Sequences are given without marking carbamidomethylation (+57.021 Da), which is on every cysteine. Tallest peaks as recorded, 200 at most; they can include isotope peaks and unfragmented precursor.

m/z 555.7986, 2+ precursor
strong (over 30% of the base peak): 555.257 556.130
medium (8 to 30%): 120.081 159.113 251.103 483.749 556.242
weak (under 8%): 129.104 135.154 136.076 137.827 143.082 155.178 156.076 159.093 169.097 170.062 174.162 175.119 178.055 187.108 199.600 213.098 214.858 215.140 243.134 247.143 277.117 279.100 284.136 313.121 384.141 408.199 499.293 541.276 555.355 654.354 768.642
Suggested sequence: SVAAQLTGVAGH
ID confidence: 0.99
Modified residues: none
Calculated mass: 1109.5829 Da
Error: -0.2 ppm
Cleavages seen: 6 of 11
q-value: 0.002
Taxon: Homo sapiens
Termini: one end was not made by the enzyme
Labelled peaks:
y1	156.08
a2	159.11
b2-H2O	169.10
b2	187.11
y2	213.10
y3	284.14
y6	541.28
y7	654.35

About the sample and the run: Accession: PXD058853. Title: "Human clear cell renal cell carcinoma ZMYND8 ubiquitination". The sample derives from Homo sapiens. The study asks how the ubiquitin ligase adaptor SPOP modifies ZMYND8 in clear cell renal cell carcinoma and drives mTOR inhibitor resistance. For this dataset, tagged ZMYND8 was co-expressed with ubiquitin and SPOP in 293T cells and immunopurified (anti-HA or anti-Flag) to map ubiquitination sites. Sample details: strain: HEK293T; material: cell lysate immunoprecipitate; genotype: overexpression of tagged ZMYND8, ubiquitin and SPOP. Digestion was done with trypsin. Instrument: LTQ Orbitrap Elite. Charge deconvolution was applied to those fragments whose charge was readable.